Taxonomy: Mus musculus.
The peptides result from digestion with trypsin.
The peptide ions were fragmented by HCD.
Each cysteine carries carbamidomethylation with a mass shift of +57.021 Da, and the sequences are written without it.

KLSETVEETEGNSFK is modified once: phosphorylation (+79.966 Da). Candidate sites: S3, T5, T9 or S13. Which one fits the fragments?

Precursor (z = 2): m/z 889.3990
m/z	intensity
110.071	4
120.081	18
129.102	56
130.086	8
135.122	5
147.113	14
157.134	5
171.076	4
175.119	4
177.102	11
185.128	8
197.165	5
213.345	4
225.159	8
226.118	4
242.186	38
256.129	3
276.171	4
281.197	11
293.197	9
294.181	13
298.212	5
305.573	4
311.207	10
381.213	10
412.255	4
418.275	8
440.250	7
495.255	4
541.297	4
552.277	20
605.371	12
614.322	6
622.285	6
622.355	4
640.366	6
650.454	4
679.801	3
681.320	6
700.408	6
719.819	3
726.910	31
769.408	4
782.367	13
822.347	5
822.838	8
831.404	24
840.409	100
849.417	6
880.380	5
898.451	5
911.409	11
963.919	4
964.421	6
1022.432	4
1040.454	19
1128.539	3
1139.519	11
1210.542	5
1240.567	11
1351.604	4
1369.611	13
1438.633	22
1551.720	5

With the modification on S3 there is a fit to y11 at 1240.567 and y12 at 1369.611; with it on T5 there is not. Judged by y7 at 782.367, y9 at 1040.454 and y12 at 1369.611, the fit is to S3 and not to T9. Ion evidence (y5 at 552.277, y7 at 782.367 and y9 at 1040.454) fits S3, not S13. The modification resides on S3; written in full, KLS(ph)ETVEETEGNSFK.

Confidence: 99%
Assigned peaks: F immonium at 120.081; y1-H2O at 129.102; y1-NH3 at 130.086; y1 at 147.113; b2-NH3 at 225.159; b2 at 242.186; y2-H2O at 276.171; y2 at 294.181; b3-H3PO4 at 311.207; y3 at 381.213; b4-H3PO4 at 440.250; y4 at 495.255; b5-H3PO4 at 541.297; y5 at 552.277; b6-H3PO4 at 640.366; y6 at 681.320; y13-H3PO4²⁺ at 719.819; b7-H3PO4 at 769.408; y7 at 782.367; precursor-H3PO4²⁺ at 840.409; b8-H3PO4 at 898.451; y8 at 911.409; y9-H2O at 1022.432; y9 at 1040.454; b10-H3PO4 at 1128.539; y10 at 1139.519; y11 at 1240.567; y12-H2O at 1351.604; y12 at 1369.611; y13-H3PO4 at 1438.633; y14-H3PO4 at 1551.720